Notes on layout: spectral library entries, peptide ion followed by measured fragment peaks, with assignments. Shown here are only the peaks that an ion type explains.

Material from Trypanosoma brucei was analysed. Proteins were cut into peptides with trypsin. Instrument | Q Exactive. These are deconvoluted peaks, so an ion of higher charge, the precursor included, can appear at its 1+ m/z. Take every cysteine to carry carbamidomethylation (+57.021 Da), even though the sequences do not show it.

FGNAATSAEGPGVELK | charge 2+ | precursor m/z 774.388
120.0811	51	imm. F
129.1028	12	y1-H2O
130.0864	8	y1-NH3
147.1129	13	y1
172.0717	6	internal-GN
186.0883	10	internal-NA
205.0976	20	b2
243.1090	14	internal-GNA
260.1969	13	y2
314.1461	8	internal-GNAA
319.1406	54	b3
362.1827	16	a4
371.2287	14	y3-H2O
383.1914	7	internal-PGVE
389.2409	14	y3
390.1769	26	b4
444.1877	12	b5-NH3
461.2169	12	b5
642.3822	34	y6
699.4067	67	y7
828.4526	20	y8
899.4842	40	y9
986.5172	68	y10
1087.5665	100	y11
1158.6028	54	y12
1229.6300	14	y13
Conf.: 0.99

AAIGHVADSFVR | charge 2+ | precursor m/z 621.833
110.0719	48	imm. H
115.0871	12	a2
120.0813	55	imm. F
143.0820	12	b2
175.1195	52	y1
195.0891	28	internal-GH
294.1575	12	internal-GHV
308.1724	12	internal-IGH
422.2543	16	a5
450.2452	24	b5
508.2874	62	y4
694.3535	100	y6
793.4217	91	y7
930.4805	69	y8
987.5038	95	y9
1100.5865	26	y10
Conf.: 0.99